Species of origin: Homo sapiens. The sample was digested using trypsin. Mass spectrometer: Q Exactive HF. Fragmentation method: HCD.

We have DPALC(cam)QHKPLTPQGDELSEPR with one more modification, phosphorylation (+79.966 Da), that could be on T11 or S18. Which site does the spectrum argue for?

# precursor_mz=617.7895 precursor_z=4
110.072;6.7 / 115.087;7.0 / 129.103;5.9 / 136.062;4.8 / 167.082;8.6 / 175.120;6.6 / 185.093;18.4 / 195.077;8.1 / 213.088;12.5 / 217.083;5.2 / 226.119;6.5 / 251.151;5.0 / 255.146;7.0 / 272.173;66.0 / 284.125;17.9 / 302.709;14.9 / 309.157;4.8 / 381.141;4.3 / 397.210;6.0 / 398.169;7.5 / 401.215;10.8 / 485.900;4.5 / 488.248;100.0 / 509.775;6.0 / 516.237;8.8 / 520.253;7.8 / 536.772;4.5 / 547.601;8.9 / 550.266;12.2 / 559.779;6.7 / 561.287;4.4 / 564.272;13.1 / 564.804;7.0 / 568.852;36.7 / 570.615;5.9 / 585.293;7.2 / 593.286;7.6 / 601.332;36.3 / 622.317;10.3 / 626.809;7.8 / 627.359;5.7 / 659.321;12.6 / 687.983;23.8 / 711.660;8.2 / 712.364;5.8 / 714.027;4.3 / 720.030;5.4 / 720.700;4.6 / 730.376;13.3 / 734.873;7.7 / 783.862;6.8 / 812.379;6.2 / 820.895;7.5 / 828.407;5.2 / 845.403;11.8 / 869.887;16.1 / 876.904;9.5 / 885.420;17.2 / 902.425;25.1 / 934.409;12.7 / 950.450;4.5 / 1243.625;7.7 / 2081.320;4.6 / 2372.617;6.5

Modification site T11, peptide DPALC(cam)QHKPLT(ph)PQGDELSEPR. A modification at T11 accounts for y4+ at 488.248, y5+ at 601.332 and y8+ at 902.425, whereas one at S18 does not.

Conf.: 99%
What each peak is: {"110.072": "H immonium", "175.120": "y1+", "185.093": "a2+", "195.077": "b2-H2O+", "213.088": "b2+", "217.083": "int(SE)", "226.119": "int(PQ)", "255.146": "y2-NH3+", "272.173": "y2+", "284.125": "b3+", "397.210": "b4+", "398.169": "int(PQGD)", "401.215": "y3+", "488.248": "y4+", "520.253": "int(KPLT(ph))", "564.272": "y10++", "601.332": "y5+", "622.317": "b11-H3PO4++", "712.364": "y6-H2O+", "730.376": "y6+", "734.873": "b13-H3PO4++", "783.862": "b13++", "812.379": "b14++", "820.895": "b15-H3PO4++", "845.403": "y7+", "869.887": "b15++", "885.420": "b16-H3PO4++", "902.425": "y8+", "934.409": "b16++", "950.450": "b8+", "1243.625": "b11-H3PO4+"}